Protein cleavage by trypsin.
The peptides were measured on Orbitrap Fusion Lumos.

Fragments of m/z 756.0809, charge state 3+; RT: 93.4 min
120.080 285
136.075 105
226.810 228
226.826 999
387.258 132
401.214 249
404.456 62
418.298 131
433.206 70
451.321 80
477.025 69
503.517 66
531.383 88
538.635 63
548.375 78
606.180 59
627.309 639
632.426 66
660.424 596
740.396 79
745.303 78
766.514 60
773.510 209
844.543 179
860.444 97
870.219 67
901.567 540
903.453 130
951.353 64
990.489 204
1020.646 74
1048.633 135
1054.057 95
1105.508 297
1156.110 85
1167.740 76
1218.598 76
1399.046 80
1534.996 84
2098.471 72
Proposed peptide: (tmtpro)-ILELAGFLDSYIPEPER
Conf.: 99%
Other possibilities: none close
Chemical formula: C99[13C]7H165N21[15N]2O31; Calculated monoisotopic mass: 2265.2217 Da; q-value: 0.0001; Observed mass: 2265.221 Da
Matched peaks:
120.080 285 immonium F
136.075 105 immonium Y
226.810 228 unknown
226.826 999 unknown
387.258 132 unknown
401.214 249 y3
404.456 62 unknown
418.298 131 b1
433.206 70 int GFLD
451.321 80 unknown
477.025 69 unknown
503.517 66 unknown
531.383 88 b2
538.635 63 unknown
548.375 78 unknown
606.180 59 unknown
627.309 639 y5
632.426 66 a3
660.424 596 b3
740.396 79 y6
745.303 78 unknown
766.514 60 unknown
773.510 209 b4
844.543 179 b5
860.444 97 unknown
870.219 67 unknown
901.567 540 b6
903.453 130 y7
951.353 64 unknown
990.489 204 y8
1020.646 74 a7
1048.633 135 b7
1054.057 95 unknown
1105.508 297 y9
1156.110 85 unknown
1167.740 76 unknown
1218.598 76 y10
1399.046 80 unknown
1534.996 84 unknown
2098.471 72 unknown